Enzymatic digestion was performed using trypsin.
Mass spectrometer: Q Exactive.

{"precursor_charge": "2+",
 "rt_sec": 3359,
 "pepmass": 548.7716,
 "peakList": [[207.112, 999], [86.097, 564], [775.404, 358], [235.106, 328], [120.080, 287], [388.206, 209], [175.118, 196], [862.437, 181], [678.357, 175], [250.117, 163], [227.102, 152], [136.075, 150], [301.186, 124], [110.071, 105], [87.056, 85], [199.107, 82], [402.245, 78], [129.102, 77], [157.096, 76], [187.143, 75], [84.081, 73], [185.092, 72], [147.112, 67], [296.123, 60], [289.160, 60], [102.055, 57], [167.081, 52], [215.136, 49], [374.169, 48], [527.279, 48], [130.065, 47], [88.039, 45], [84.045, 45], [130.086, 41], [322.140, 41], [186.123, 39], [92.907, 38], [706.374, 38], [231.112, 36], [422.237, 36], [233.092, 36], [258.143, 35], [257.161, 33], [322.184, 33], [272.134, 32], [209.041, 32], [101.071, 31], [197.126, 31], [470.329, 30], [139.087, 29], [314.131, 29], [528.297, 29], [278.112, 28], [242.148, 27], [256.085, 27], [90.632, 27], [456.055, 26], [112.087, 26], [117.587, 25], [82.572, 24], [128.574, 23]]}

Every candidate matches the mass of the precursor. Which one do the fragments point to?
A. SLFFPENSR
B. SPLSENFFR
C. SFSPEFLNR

Answer: C, SFSPEFLNR. Matching b and y ions: 1 for A, 3 for B and 9 for C.

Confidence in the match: 99%
Fragment matches:
175.118 y1 +R
289.160 y2 +N
402.245 y3 +L
678.357 y5 +EF
775.404 y6 +P
388.206 y6 2+
862.437 y7 +S
235.106 b2 +SF
322.140 b3 +S
272.134 y2-NH3
207.112 a2
157.096 int(SP-CO)
167.081 int(SP-H2O)
185.092 int(SP)
199.107 int(PE-CO)
227.102 int(PE)
296.123 int(SPE-H2O)
314.131 int(SPE)
374.169 int(PEF)
84.045 immonium E-H2O
86.097 immonium L/I
87.056 immonium N
102.055 immonium E
112.087 immonium R-NH3
120.080 immonium F